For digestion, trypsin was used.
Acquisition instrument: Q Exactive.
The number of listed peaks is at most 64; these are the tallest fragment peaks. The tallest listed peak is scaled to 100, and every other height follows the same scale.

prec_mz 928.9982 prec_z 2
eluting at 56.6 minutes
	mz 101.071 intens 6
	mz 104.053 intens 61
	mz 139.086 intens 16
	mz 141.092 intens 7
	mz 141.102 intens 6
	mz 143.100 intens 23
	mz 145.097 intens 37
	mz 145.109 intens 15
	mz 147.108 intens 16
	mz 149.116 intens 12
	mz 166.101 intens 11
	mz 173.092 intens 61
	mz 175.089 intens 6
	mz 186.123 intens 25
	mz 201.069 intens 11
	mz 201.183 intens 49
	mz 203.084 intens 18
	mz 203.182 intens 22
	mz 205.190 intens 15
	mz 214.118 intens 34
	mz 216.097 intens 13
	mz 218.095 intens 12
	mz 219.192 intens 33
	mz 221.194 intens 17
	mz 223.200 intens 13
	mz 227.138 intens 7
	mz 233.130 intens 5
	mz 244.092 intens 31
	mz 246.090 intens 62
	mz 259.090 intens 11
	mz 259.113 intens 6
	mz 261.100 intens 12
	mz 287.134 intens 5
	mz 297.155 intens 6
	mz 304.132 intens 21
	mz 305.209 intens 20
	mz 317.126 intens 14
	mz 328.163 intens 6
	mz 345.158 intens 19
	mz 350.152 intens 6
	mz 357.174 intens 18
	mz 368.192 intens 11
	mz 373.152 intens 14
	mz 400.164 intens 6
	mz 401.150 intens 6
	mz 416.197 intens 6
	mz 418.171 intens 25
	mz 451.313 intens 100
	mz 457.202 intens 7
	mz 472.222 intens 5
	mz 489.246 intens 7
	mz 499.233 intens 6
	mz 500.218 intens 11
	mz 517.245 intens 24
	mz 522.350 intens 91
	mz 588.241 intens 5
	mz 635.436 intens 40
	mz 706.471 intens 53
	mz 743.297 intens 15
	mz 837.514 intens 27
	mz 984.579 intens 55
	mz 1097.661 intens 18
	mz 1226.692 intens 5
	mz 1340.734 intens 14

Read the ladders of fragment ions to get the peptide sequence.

The precursor appears at m/z 928.9982 with charge 2+; its neutral mass is 1855.982 Da.

From the C-terminus, the y series, with water plus one proton (19.018) as its origin:
y1 451.313: +432.295 = K(+304.21)
y2 522.350: +71.037 = A
y3 635.436: +113.086 = L/I
y4 706.471: +71.035 = A
y5 837.514: +131.043 = M
y6 984.579: +147.065 = F
y7 1097.661: +113.082 = L/I
y8 1226.692: +129.031 = E
y9 1340.734: +114.042 = N
From the last y ion to the intact peptide (MH+): 516.26 = a gap, left open

b ions read from the N-terminal end; the starting point is a proton (1.007):
b2 173.092: +172.085 = possibly A + T (order not shown)
b3 304.132: +131.040 = M
b4 418.171: +114.039 = N
b5 517.245: +99.074 = V

What the steps support is [172.085 Da]MNVNELFMALAK[iTRAQ8plex]; they leave the rest open. Each L may be isoleucine.

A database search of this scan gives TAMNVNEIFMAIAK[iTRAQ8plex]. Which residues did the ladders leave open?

TA accounts for the 172.085 gap (calc. 172.085).
The whole peptide comes to 1855.984 Da, against 1855.982 measured.

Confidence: secure
Annotation: 451.313 [y1], 522.350 [y2], 635.436 [y3], 706.471 [y4], 837.514 [y5], 984.579 [y6], 1097.661 [y7], 1226.692 [y8], 1340.734 [y9], 173.092 [b2], 304.132 [b3], 418.171 [b4], 517.245 [b5], 400.164 [b4-H2O], 401.150 [b4-NH3], 499.233 [b5-H2O], 500.218 [b5-NH3], 743.297 [b7-NH3], 145.097 [a2], 489.246 [a5], 175.089 [int AM-CO], 186.123 [int NV-CO], 203.084 [int AM], 214.118 [int NV], 216.097 [int NE-CO], 218.095 [int MN-CO], 244.092 [int NE], 246.090 [int MN], 317.126 [int AMN], 345.158 [int MNV], 350.152 [int FMA], 357.174 [int NEI], 416.197 [int AMNV], 457.202 [int NVNE], 104.053 [immonium M], 305.209 [whole tag]